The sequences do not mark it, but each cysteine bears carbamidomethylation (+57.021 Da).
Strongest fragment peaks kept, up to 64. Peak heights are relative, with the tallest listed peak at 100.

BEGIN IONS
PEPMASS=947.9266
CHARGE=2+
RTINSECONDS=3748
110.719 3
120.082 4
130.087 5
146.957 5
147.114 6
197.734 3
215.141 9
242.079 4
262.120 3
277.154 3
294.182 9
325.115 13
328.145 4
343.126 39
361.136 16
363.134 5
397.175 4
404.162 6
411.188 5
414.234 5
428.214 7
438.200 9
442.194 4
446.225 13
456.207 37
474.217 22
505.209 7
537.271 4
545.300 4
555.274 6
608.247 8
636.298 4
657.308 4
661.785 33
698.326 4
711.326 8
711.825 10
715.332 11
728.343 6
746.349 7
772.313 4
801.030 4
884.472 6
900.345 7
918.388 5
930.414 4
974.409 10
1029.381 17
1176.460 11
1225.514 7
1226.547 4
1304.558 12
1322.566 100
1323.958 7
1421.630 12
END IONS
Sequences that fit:
  DGSTIVPGGHGSDYEEFK | fairly confident, 90%
Mass error: +0.3 ppm
Share of listed intensity explained: 66%
Bond coverage: 8 of 17
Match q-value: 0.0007
Organism: Danio rerio
Specificity: one end was not made by the enzyme
Peaks accounted for:
1322.566	y12
343.126	b4-H2O
456.207	b5-H2O
661.785	y12(2+)
474.217	b5
361.136	b4
446.225	a5
1421.630	y13
1304.558	y12-H2O
715.332	y5
711.825	y13(2+) isotope
974.409	y8
294.182	y2
215.141	internal-TI
711.326	y13(2+)
1225.514	y11
147.114	y1
555.274	b6-H2O
130.087	y1-NH3
242.079	b3-H2O
120.082	immonium F
277.154	y2-NH3

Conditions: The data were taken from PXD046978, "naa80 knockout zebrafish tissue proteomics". Sample origin: Danio rerio. Sample conditions: material: gut; genotype: wild type. Peptides were produced with trypsin as the protease. How were the spectra acquired? On Orbitrap Exploris 480, using HCD.